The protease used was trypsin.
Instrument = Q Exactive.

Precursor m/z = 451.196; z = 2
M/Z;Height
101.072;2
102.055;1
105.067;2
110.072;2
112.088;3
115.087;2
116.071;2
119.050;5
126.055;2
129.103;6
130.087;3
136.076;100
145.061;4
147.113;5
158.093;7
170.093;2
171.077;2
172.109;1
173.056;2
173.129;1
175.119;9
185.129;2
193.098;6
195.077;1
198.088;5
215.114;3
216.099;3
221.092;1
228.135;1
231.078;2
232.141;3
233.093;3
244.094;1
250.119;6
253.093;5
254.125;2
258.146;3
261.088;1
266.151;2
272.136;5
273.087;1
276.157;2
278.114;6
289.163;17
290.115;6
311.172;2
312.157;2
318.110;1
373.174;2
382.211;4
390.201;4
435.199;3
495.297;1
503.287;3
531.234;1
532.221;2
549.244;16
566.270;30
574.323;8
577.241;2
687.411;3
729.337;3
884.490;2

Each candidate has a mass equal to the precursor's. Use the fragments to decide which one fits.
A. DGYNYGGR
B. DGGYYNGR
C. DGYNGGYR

DGYNYGGR, labeled A.

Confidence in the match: almost certain
What each peak is: 112.088 = immonium R-NH3, 136.076 = immonium Y, 145.061 = a2, 158.093 = y1-NH3, 173.056 = b2, 175.119 = y1, 193.098 = internal GY-CO, 215.114 = y2-NH3, 221.092 = internal GY, 232.141 = y2, 250.119 = internal YN-CO, 272.136 = y3-NH3, 278.114 = internal YN, 289.163 = y3, 318.110 = b3-H2O, 435.199 = y4-NH3, 549.244 = y5-NH3, 566.270 = y5, 729.337 = y6
Probably co-isolated: QSIALNEK [z=2] - 147.113 = y1, 216.099 = b2, 276.157 = y2, 390.201 = y3, 503.287 = y4, 574.323 = y5, 687.411 = y6